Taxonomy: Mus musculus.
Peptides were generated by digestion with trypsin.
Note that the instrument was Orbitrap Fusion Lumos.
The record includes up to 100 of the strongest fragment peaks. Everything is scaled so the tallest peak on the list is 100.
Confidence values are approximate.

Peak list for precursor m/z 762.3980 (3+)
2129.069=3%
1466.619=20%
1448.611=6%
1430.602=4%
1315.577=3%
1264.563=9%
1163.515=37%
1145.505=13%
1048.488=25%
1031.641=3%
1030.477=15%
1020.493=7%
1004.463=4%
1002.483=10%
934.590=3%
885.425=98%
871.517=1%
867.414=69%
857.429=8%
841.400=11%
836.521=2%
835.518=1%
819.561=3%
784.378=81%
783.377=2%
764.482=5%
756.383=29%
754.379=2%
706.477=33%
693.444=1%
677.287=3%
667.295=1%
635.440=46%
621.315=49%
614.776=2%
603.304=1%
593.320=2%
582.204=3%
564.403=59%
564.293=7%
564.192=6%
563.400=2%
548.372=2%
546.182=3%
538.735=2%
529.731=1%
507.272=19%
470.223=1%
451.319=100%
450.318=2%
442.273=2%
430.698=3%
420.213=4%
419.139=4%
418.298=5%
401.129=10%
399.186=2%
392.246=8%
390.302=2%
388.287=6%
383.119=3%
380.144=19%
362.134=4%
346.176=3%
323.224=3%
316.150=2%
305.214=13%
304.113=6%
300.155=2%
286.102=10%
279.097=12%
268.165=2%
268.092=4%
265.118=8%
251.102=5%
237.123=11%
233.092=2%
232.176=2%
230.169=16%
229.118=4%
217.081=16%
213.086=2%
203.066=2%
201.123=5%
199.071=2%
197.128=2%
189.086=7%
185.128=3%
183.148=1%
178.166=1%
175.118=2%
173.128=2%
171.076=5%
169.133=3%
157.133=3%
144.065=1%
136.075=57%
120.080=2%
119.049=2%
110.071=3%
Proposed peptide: [+304.2071]-SDGGYTYDTSDLAAIK[+304.2071]
How sure: 99%
Modifications: a TMTpro tag on the N-terminus and a TMTpro tag on K16
Formula: C88[13C]14H159N19[15N]4O35
Error: +0.1 ppm
Intensity explained: 85%
Protein's organism: Mus musculus
Neutral mass: 2284.172 Da
Peak labels: 451.319 (y1) | 564.403 (y2) | 635.440 (y3) | 706.477 (y4) | 819.561 (y5) | 934.590 (y6) | 392.246 (b1) | 507.272 (b2) | 564.293 (b3) | 621.315 (b4) | 784.378 (b5) | 885.425 (b6) | 1048.488 (b7) | 1163.515 (b8) | 1264.563 (b9) | 1466.619 (b11) | 603.304 (b4-18) | 867.414 (b6-18) | 1030.477 (b7-18) | 1145.505 (b8-18) | 1448.611 (b11-18) | 593.320 (a4) | 756.383 (a5) | 857.429 (a6) | 1020.493 (a7) | 157.133 (internal LA-28) | 171.076 (internal TS-18) | 185.128 (internal LA) | 189.086 (internal TS) | 199.071 (internal DT-18) | 201.123 (internal DL-28) | 203.066 (internal SD) | 217.081 (internal DT) | 229.118 (internal DL) | 237.123 (internal YT-28) | 251.102 (internal YD-28) | 265.118 (internal YT) | 279.097 (internal YD) | 286.102 (internal DTS-18) | 300.155 (internal DLA) | 304.113 (internal DTS) | 316.150 (internal SDL) | 362.134 (internal TYD-18) | 380.144 (internal TYD) | 419.139 (internal DTSD) | 136.075 (Y immonium) | 305.214 (intact tag)